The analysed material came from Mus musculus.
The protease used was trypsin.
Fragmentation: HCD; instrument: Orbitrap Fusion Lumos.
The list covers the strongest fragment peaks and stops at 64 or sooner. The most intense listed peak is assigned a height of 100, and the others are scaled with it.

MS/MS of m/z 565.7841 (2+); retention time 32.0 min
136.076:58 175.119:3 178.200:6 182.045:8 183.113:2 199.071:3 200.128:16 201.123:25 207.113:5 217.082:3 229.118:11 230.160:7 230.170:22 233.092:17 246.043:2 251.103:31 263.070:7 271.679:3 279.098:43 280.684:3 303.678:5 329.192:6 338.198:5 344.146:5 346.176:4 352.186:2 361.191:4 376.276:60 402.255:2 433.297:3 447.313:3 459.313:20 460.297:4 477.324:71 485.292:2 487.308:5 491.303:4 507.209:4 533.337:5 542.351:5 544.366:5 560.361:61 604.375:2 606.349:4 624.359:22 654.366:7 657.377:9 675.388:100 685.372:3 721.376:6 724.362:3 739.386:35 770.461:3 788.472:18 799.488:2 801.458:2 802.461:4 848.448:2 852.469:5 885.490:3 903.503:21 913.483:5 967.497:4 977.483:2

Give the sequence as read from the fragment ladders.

Precursor m/z 565.7841 at 2+ works out to 1129.554 Da neutral mass.

Take water plus a proton (19.018) as the start and read the y series from the C-terminus:
y1 376.276: +357.258 = K(+229.16)
y2 477.324: +101.048 = T
y3 624.359: +147.035 = M(+15.99)
y4 739.386: +115.027 = D
y5 852.469: +113.083 = L/I
y6 967.497: +115.028 = D
Whole peptide (MH+) minus the last y ion: 163.06 = Y

b-ion series, N-terminus onward, starting at 1.007 (a proton):
b2 279.098: +278.091 = possibly D + Y, or F + M, or M + M(+15.99) (order not shown)
b4 507.209: +228.111 = possibly D + L/I, or E + V, or M + P (order not shown)
From the last b ion up to MH+ less water: 605.34 = an unresolved gap

For the matched peptide, YDIDM(+15.99)TK(+229.16), the calculated mass is 1129.553 Da. The mass differences alone cannot distinguish L from I.

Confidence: 99%
Fragment annotation: 376.28 [y1], 477.32 [y2], 624.36 [y3], 739.39 [y4], 852.47 [y5], 967.50 [y6], 279.10 [b2], 507.21 [b4], 459.31 [y2-H2O], 460.30 [y2-NH3], 560.36 [y3-CH4SO], 606.35 [y3-H2O], 675.39 [y4-CH4SO], 721.38 [y4-H2O], 361.19 [y4-H2O++], 788.47 [y5-CH4SO], 903.50 [y6-CH4SO], 251.10 [a2], 201.12 [int(DI-CO)], 229.12 [int(DI)], 263.07 [int(DM(+15.99))], 344.15 [int(DID)], 136.08 [Imm-Y], 230.17 [cleaved tag]